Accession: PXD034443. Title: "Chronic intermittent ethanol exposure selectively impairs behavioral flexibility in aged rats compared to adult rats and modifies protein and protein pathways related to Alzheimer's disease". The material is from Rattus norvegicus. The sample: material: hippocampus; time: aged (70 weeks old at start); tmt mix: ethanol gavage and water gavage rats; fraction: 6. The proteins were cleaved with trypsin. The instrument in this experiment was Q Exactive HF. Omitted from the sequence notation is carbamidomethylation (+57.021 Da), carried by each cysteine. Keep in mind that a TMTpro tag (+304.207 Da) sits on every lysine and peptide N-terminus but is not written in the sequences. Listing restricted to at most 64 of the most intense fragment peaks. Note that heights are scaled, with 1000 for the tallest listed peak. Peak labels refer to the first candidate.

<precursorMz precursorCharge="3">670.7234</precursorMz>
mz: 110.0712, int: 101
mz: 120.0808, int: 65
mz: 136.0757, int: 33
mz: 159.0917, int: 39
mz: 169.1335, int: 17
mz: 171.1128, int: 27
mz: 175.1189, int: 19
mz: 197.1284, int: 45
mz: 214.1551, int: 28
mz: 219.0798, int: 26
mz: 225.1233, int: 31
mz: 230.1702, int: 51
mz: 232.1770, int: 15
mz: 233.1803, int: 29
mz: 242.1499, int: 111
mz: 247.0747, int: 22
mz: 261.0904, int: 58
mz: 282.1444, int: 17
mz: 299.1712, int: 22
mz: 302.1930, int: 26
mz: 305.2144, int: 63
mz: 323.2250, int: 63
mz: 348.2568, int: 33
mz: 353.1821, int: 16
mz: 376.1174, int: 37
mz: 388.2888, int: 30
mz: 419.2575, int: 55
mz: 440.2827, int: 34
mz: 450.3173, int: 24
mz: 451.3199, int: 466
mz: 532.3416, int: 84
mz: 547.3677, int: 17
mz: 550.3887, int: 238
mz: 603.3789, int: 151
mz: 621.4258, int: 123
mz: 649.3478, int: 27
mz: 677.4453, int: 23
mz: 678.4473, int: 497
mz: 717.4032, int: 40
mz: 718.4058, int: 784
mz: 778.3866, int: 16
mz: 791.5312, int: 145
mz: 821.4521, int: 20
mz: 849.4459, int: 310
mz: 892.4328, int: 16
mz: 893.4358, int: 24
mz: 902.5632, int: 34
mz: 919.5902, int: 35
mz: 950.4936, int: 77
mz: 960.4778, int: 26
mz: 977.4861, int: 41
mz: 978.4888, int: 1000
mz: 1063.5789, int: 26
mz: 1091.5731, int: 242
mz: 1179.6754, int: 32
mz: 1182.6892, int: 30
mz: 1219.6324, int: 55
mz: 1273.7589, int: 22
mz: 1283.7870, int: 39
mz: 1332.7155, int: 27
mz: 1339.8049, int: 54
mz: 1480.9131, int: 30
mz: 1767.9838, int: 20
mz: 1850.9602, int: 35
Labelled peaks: y1+ +K 451.3199; y2+ +V 550.3887; y3+ +A 621.4258; y4+ +G 678.4473; y5+ +L 791.5312; y6+ +Q 919.5902; b1+ +N 419.2575; b2+ +L 532.3416; b3+ +A 603.3789; b4+ +D 718.4058; b5+ +M 849.4459; b6+ +E 978.4888; b7+ +I 1091.5731; b8+ +Q 1219.6324; b9+ +L 1332.7155; y6-NH3+ 902.5632; b6-H2O+ 960.4778; a5+ 821.4521; a6+ 950.4936; a7+ 1063.5789; internal LG 171.1128; internal IQ-CO 214.1551; internal DM-CO 219.0798; internal IQ 242.1499; internal DM 247.0747; internal ME 261.0904; internal QLG 299.1712; internal DME 376.1174; tag ion 305.2144
What it could be:
1) NLADMEIQLGAVK 0.99
Mods: only the fixed ones
Elemental formula: C76[13C]14H154N18[15N]4O26S
Calculated mass: 2009.1476 Da
Precursor mass error: +0.4 ppm
Explained intensity: 81%
Bond coverage: 12 of 12
Source protein: ATP-binding cassette sub-family C member 8 (Abcc8, Q09429)
Residues: 1301-1313
Organism: Rattus norvegicus
Observed mass: 2009.148 Da
Order not fixed by the main ion series: none